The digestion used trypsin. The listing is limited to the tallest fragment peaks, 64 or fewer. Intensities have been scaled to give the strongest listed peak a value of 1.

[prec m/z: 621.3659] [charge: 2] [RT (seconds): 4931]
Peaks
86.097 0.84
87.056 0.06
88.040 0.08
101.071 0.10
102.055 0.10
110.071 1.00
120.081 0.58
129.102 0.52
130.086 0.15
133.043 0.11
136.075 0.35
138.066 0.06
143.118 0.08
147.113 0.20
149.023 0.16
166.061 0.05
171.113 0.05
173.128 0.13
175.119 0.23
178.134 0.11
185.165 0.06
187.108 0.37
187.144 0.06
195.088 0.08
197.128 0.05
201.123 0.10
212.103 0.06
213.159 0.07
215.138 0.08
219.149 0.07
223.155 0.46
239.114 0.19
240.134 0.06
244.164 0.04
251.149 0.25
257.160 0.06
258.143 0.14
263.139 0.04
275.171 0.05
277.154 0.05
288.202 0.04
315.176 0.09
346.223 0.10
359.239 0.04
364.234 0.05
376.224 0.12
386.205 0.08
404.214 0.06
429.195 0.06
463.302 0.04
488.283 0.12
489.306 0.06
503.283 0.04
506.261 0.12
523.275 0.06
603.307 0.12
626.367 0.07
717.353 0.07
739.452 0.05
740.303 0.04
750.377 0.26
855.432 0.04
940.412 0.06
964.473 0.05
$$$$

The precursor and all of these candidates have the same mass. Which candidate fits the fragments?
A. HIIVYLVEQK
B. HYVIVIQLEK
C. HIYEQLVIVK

A
b and y ions matched: 9 for A, 1 for B and 2 for C.

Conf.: confident
Peaks accounted for: 147.11 y1, 275.17 y2, 404.21 y3, 503.28 y4, 251.15 b2, 364.23 b3, 463.30 b4, 626.37 b5, 739.45 b6, 129.10 y1-H2O, 130.09 y1-NH3, 257.16 y2-H2O, 258.14 y2-NH3, 386.21 y3-H2O, 346.22 b3-H2O, 223.16 a2, 185.17 internal IV-CO, 213.16 internal IV, 263.14 internal VY, 277.15 internal YL, 376.22 internal IVY, 489.31 internal IIVY, 86.10 imm L/I, 101.07 imm Q, 102.06 imm E, 110.07 imm H, 136.08 imm Y